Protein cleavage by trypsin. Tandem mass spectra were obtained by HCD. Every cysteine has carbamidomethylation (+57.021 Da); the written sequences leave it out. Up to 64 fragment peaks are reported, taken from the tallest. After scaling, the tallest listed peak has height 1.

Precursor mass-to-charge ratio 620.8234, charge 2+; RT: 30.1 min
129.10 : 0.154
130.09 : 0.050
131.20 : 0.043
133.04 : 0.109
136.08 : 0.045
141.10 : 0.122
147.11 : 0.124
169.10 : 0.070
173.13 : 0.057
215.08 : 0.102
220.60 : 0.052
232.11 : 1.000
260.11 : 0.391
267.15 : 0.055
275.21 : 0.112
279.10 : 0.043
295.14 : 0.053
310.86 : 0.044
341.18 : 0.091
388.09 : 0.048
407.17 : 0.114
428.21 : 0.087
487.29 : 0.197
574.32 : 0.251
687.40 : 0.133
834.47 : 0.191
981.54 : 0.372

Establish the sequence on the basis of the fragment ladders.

Taking the precursor at m/z 620.8234 with its charge of 2+, we get a neutral mass of 1239.632 Da.

y ions read from the C-terminal end; the starting point is water plus a proton (19.018):
y1 147.11: +128.09 = K
y2 275.21: +128.10 = K
y4 487.29: +212.08 = a gap consistent with D + P
y5 574.32: +87.03 = S
y6 687.40: +113.08 = L/I
y7 834.47: +147.07 = F
y8 981.54: +147.07 = F
Between the last y ion and the whole peptide (MH+): 259.10 = a gap consistent with C(+57.02) + V, or M + Q

b series, reading in from the N-terminus, initial value a proton (1.007):
b2 260.11: +259.10 = a gap consistent with C(+57.02) + V, or M + Q
b3 407.17: +147.06 = F

These steps get as far as {259.10}FFLS{212.08}KK, leaving the gaps open. Each L may be isoleucine.

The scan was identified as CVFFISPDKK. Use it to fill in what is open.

259.10 = C[Carbamidomethyl]V (calculated 259.099)
212.08 = PD (calculated 212.080)
Calculated mass 1239.632 Da; observed 1239.632 Da.

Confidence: secure
Fragment matches:
129.10,y1-H2O
130.09,y1-NH3
133.04,a1
147.11,y1
232.11,a2
260.11,b2
267.15,internal FF-CO
275.21,y2
295.14,internal FF
341.18,internal PDK
407.17,b3
428.21,internal SPDK
487.29,y4
574.32,y5
687.40,y6
834.47,y7
981.54,y8